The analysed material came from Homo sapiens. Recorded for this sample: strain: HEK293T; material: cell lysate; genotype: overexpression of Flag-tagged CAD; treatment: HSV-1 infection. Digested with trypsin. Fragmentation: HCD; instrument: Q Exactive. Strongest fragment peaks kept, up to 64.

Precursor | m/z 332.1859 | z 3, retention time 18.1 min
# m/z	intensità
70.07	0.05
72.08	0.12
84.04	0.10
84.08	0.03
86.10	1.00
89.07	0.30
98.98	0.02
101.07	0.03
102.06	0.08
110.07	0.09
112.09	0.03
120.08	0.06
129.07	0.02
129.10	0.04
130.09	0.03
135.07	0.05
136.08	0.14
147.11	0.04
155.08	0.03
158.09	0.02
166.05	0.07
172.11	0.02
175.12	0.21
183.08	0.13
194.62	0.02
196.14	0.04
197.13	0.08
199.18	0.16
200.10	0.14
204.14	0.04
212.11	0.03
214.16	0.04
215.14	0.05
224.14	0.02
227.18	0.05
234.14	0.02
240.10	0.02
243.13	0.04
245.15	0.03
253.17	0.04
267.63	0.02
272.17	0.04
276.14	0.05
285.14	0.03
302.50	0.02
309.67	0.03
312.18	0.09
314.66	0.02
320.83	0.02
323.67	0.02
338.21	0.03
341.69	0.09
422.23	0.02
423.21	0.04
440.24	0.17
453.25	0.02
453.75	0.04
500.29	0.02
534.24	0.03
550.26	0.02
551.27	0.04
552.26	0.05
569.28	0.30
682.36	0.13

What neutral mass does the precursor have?
First m/z − 1.00728, then × 3: 993.536 Da.

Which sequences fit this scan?
AQLLEQHR
Chance of being right: 99%

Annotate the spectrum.
- imm E-H2O, 84.04
- imm L/I, 86.10
- imm Q, 101.07
- imm E, 102.06
- imm H, 110.07
- imm R-NH3, 112.09
- y1-NH3, 158.09
- a2, 172.11
- y1, 175.12
- b2-NH3, 183.08
- internal-LL-CO, 199.18
- b2, 200.10
- y3-NH3^2, 212.11
- internal-LE-CO, 215.14
- internal-LL, 227.18
- internal-LE, 243.13
- y4-H2O^2, 276.14
- y4^2, 285.14
- y2, 312.18
- y5^2, 341.69
- y3-H2O, 422.23
- y3-NH3, 423.21
- y3, 440.24
- y7-H2O^2, 453.25
- y7-NH3^2, 453.75
- y4-H2O, 551.27
- y4-NH3, 552.26
- y4, 569.28
- y5, 682.36

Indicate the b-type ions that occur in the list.
b2.

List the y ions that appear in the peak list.
y1, y2, y3, y4 and y5.

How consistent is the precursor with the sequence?
We calculate m/z 332.1858, so the error is +0.3 ppm.

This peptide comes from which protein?
Multifunctional protein CAD (CAD, P27708), residues 847 to 854.